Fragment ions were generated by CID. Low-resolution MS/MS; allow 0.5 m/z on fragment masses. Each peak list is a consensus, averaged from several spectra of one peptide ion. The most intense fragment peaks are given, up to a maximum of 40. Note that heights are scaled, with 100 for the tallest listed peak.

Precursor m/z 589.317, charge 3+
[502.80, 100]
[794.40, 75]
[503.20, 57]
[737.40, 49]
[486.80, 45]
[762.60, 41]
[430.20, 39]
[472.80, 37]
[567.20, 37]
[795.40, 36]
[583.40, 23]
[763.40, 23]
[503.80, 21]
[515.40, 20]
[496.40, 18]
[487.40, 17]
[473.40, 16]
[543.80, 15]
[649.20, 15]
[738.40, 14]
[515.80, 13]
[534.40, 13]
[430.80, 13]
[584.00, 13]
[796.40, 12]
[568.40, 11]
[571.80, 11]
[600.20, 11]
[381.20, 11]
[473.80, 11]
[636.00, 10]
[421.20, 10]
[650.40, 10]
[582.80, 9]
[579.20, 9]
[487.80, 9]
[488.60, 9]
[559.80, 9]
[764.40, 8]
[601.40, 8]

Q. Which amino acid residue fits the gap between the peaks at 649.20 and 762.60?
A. The two peaks differ by 113.40; this matches leucine or isoleucine (L/I), residue mass 113.08.

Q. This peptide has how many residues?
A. 16 residues.

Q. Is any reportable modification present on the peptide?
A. No.

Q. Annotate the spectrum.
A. 381.20 [y3 +FSK]; 496.40 [y4 +D]; 567.20 [y5 +A]; 737.40 [y7 +GL]; 794.40 [y8 +G]; 502.80 [y10²⁺ +PI]; 649.20 [b5]; 762.60 [b6 +L]; 430.20 [b7²⁺ +P]; 486.80 [b8²⁺ +I]; 515.40 [b9²⁺ +G]; 543.80 [b10²⁺ +G]; 636.00 [b12²⁺ +LA]; 738.40 [y7 isotope]; 763.40 [b6 isotope]; 795.40 [y8 isotope]

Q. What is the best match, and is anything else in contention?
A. LDKEYLPIGGLADFSK
Confidence: firm, 99%
Not ruled out: none found

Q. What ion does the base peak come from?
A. The peak at m/z 502.80 comes from y10²⁺, that is, the last 10 residues (PIGGLADFSK), charge 2+.

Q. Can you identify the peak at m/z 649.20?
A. The signal at m/z 649.20 is annotated b5: the first 5 residues (LDKEY), charge 1+.

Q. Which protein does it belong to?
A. Aspartate aminotransferase, mitochondrial (got2a, Q7SYK7), residues 90 to 105.

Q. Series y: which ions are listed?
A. y3, y4, y5, y7, y8 and y10.